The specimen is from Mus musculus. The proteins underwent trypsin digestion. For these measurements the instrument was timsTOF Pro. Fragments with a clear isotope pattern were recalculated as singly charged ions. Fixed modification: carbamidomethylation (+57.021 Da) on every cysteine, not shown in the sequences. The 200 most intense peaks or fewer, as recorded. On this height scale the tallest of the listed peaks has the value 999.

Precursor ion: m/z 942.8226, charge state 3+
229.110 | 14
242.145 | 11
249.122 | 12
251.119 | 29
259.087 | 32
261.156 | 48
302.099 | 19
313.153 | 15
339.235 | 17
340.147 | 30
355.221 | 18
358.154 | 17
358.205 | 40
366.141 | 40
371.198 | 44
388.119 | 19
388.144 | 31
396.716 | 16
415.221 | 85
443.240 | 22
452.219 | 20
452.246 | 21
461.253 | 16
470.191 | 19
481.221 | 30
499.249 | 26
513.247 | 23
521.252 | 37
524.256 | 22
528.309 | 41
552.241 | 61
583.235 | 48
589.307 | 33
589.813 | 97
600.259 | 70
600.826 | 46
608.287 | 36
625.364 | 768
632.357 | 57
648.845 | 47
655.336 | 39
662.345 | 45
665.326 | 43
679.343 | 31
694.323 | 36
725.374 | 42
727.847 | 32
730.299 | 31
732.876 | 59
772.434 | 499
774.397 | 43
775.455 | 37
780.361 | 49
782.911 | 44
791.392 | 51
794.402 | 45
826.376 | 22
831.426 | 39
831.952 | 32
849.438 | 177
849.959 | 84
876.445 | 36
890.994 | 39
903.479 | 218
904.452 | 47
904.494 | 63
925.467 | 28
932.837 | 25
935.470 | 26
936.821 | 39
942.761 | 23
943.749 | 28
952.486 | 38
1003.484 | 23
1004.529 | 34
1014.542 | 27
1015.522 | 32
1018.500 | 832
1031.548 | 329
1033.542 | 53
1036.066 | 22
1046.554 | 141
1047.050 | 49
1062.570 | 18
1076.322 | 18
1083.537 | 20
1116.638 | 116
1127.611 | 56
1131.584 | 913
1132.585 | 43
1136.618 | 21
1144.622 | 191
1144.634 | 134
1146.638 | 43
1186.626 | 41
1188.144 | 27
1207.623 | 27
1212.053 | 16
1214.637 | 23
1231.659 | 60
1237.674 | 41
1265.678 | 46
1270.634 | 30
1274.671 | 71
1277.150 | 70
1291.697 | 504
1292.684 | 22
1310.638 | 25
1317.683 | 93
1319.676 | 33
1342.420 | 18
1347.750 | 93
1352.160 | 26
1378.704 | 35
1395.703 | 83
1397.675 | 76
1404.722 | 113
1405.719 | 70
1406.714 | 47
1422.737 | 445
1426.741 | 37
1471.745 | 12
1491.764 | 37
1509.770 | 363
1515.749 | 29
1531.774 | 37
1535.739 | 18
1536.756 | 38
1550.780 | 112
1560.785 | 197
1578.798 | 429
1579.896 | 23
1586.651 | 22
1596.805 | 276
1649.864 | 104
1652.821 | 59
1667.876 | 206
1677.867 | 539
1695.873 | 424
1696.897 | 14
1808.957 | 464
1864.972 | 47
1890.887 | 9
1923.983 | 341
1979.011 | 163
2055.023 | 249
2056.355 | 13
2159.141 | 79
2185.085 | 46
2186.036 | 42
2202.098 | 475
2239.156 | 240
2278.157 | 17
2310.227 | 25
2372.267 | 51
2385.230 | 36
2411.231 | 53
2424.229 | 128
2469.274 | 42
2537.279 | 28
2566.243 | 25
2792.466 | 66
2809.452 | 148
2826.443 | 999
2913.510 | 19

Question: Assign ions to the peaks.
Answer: {"261.156": "y2 +NK", "358.205": "y3 +P", "528.309": "y5 +IG", "625.364": "y6 +P", "772.434": "y7 +F", "1018.500": "y9 +DM", "1131.584": "y10 +I", "1317.683": "y12 +SV", "1404.722": "y13 +S", "1535.739": "y14 +M", "662.345": "b5", "903.479": "b7 +QI", "452.246": "b7^2", "1031.548": "b8 +Q", "1144.634": "b9 +I", "1291.697": "b10 +F", "1422.737": "b11 +M", "1509.770": "b12 +S", "1596.805": "b13 +S", "1695.873": "b14 +V", "1808.957": "b15 +I", "1923.983": "b16 +D", "2055.023": "b17 +M", "2202.098": "b18 +F", "2469.274": "b21 +PIG", "443.240": "b7-H2O^2", "1127.611": "b9-NH3", "1274.671": "b10-NH3", "1491.764": "b12-H2O", "1578.798": "b13-H2O", "1677.867": "b14-H2O", "2185.085": "b18-NH3", "1116.638": "a9", "1667.876": "a14", "936.821": "prec-H2O^3", "2826.443": "prec", "499.249": "internal EQIQ", "1132.585": "y10 iso1", "1405.719": "y13 iso1", "1406.714": "y13 iso2"}

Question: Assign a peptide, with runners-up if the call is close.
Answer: KKEFEQIQIFMSSVIDMFPIGPNK - 0.99

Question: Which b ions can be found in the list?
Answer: b5, b7, b8, b9, b10, b11, b12, b13, b14, b15, b16, b17, b18 and b21.

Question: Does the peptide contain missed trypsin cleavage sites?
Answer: Missed cleavage count: 2; located after K1 and K2.